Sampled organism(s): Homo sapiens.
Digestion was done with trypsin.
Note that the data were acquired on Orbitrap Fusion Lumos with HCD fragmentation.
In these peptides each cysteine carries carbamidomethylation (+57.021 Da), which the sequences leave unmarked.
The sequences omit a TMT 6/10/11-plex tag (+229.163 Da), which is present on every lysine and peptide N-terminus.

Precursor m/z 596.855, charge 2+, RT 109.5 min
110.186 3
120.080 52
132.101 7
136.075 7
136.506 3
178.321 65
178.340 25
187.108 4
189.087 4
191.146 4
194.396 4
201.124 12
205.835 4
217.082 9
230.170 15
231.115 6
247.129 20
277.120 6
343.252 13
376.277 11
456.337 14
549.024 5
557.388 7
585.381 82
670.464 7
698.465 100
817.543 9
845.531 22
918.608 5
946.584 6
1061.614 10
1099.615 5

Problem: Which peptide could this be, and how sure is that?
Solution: LLELFTDL
Conf.: firm

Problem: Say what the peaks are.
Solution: 120.080 imm(F), 132.101 y_1, 189.087 int TD-CO, 217.082 int TD, 230.170 cleaved tag, 247.129 y_2, 343.252 b_1, 456.337 b_2, 557.388 a_3, 585.381 b_3, 670.464 a_4, 698.465 b_4, 817.543 a_5, 845.531 b_5, 946.584 b_6, 1061.614 b_7